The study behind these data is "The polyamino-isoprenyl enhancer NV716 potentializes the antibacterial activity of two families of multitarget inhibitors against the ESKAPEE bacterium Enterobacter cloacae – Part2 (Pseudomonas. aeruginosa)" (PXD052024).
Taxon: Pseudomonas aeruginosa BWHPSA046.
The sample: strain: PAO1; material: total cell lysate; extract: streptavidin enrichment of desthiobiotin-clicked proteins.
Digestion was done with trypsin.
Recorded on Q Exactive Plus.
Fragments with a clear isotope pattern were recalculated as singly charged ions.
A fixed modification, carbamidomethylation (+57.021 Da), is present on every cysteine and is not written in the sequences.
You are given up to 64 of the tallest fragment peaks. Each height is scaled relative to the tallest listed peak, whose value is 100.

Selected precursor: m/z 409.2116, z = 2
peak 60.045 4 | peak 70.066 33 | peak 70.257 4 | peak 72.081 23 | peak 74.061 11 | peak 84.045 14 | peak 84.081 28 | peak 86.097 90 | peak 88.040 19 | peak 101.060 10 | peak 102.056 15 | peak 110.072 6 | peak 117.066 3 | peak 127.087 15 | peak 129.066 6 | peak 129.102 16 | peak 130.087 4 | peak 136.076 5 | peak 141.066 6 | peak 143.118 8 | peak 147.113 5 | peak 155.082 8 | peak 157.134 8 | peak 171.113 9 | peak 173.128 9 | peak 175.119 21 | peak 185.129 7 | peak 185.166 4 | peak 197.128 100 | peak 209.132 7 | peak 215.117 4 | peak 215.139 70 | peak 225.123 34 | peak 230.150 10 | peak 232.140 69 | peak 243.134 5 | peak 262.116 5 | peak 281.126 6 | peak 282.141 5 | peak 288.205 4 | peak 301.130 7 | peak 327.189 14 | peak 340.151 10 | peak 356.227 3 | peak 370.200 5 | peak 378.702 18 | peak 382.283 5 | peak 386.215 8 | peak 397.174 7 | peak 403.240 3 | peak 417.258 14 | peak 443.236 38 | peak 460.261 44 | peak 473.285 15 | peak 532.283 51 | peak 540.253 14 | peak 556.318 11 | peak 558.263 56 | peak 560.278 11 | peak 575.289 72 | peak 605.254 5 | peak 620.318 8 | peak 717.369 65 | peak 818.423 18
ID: ELDGK(+43.01)GR
Match probability: 0.90
Elemental formula: C32H56N12O13
Error: -0.4 ppm
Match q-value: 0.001
Source protein: NAD-specific glutamate dehydrogenase (gdhB, Q9HZE0)
Position in protein: 315-321
Taxon: Pseudomonas aeruginosa
Peak labels: 175.119 -> y1, 232.140 -> y2, 403.240 -> y3, 460.261 -> y4, 575.289 -> y5, 243.134 -> b2, 386.215 -> y3-NH3, 443.236 -> y4-NH3, 558.263 -> y5-NH3, 225.123 -> b2-H2O, 340.151 -> b3-H2O, 397.174 -> b4-H2O, 102.056 -> a1, 215.139 -> a2, 84.045 -> imm E-H2O, 86.097 -> imm L/I, 88.040 -> imm D